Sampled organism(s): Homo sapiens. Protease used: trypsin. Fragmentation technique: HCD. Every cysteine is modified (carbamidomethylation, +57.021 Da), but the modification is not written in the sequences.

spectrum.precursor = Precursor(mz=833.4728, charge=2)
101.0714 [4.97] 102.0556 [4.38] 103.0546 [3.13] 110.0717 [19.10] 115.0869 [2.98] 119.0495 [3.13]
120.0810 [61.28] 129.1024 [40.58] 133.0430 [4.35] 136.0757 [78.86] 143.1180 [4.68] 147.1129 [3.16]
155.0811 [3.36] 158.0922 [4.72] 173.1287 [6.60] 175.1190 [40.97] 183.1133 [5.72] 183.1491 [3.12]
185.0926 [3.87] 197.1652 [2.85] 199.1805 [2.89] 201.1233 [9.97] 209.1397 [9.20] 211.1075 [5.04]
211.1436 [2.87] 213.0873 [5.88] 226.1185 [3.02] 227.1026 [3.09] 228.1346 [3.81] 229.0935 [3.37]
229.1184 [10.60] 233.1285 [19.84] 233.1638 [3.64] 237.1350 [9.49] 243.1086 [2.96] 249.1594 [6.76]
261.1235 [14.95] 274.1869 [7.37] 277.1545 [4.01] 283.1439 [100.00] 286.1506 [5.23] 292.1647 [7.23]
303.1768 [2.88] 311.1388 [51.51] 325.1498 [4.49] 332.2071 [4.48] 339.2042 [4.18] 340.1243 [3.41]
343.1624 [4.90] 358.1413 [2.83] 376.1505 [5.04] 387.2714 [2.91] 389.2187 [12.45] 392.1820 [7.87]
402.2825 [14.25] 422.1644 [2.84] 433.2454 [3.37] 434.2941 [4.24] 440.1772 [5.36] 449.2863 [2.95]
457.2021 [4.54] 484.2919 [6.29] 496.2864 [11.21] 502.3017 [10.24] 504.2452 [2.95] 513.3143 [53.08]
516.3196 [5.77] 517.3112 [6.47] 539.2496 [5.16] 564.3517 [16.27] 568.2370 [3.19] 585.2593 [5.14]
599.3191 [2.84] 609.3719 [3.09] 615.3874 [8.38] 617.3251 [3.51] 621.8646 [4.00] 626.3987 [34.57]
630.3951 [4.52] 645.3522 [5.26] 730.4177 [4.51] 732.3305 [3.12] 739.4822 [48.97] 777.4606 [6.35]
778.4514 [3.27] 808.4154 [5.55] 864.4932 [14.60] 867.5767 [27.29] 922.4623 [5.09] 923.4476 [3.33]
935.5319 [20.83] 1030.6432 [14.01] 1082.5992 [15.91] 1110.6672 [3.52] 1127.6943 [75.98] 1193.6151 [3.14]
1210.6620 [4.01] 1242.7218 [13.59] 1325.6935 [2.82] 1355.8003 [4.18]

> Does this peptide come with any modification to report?
None.

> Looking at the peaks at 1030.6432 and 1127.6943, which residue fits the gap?
A difference of 97.0511 is observed; it matches proline (P), residue mass 97.0528.

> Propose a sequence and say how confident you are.
FYIDPYKLLPLQR, probability 0.99

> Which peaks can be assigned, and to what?
101.0714 [immonium Q], 120.0810 [immonium F], 136.0757 [immonium Y], 158.0922 [y1-NH3], 175.1190 [y1], 183.1491 [internal LP-CO], 185.0926 [internal DP-CO], 201.1233 [internal ID-CO], 211.1436 [internal LP], 213.0873 [internal DP], 229.1184 [internal ID], 233.1285 [internal PY-CO], 249.1594 [internal YI-CO], 261.1235 [internal PY], 277.1545 [internal YI], 283.1439 [a2], 286.1506 [y2-NH3], 292.1647 [internal YK], 303.1768 [y2], 311.1388 [b2], 339.2042 [internal PLQ], 376.1505 [internal DPY], 389.2187 [internal PYK], 392.1820 [internal YID], 434.2941 [y7^2], 496.2864 [y4-NH3], 502.3017 [internal PYKL], 504.2452 [internal DPYK], 513.3143 [y4], 539.2496 [b4], 564.3517 [y9^2], 609.3719 [y5-NH3], 615.3874 [internal PYKLL], 617.3251 [b10-NH3^2], 621.8646 [y10^2], 626.3987 [y5], 739.4822 [y6], 867.5767 [y7], 1030.6432 [y8], 1110.6672 [y9-NH3], 1127.6943 [y9], 1242.7218 [y10], 1355.8003 [y11]

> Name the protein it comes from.
H/ACA ribonucleoprotein complex subunit 1 (GAR1, Q9NY12), residues 144 to 156.

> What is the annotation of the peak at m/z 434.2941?
The peak at m/z 434.2941 belongs to y7^2, i.e. the last 7 residues (KLLPLQR), charge 2+.